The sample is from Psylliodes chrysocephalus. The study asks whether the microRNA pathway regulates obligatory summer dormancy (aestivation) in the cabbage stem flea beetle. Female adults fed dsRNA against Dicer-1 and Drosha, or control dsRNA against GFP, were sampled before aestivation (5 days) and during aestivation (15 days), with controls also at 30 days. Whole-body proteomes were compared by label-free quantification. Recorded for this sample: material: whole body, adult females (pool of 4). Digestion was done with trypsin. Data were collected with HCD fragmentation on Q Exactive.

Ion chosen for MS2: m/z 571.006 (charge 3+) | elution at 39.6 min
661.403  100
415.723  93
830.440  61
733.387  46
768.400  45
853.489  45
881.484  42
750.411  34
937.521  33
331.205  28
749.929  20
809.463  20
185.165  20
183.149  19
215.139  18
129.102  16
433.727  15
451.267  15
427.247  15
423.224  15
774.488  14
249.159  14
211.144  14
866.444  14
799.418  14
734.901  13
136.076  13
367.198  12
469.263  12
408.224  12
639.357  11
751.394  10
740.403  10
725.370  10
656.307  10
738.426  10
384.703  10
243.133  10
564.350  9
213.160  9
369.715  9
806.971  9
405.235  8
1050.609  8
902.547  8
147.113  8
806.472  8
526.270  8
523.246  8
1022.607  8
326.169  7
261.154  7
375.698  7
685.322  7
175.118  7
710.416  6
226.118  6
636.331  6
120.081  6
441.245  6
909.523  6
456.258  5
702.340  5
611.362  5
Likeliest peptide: VLSRPNAAQLPIIYR
Chance of being right: 99%
PTMs: none
Intensity explained: 34%
Cleavages seen: 9 of 14
From protein: Prohibitin (PSYICH_LOCUS3127, A0A9P0CH14)
Location: 110-124
Protein's organism: Psylliodes chrysocephalus
Ions assigned: 175.118 is y(1), 451.267 is y(3), 564.350 is y(4), 661.403 is y(5), 331.205 is y(5) 2+, 774.488 is y(6), 902.547 is y(7), 749.929 is y(13) 2+, 806.472 is y(14) 2+, 213.160 is b(2), 738.426 is b(7), 369.715 is b(7) 2+, 809.463 is b(8), 405.235 is b(8) 2+, 937.521 is b(9), 469.263 is b(9) 2+, 1050.609 is b(10), 185.165 is a(2), 909.523 is a(9), 1022.607 is a(10), 136.076 is Imm-Y, 806.971 is y(14) 2+ isotope
Probably co-isolated: IEGRPGASLPPLDFNK [z=3] - 147.113 is y(1), 243.133 is b(2), 261.154 is y(2), 408.224 is y(3), 456.258 is b(4), 636.331 is y(5), 733.387 is y(6), 768.400 is b(8), 830.440 is y(7), 881.484 is b(9)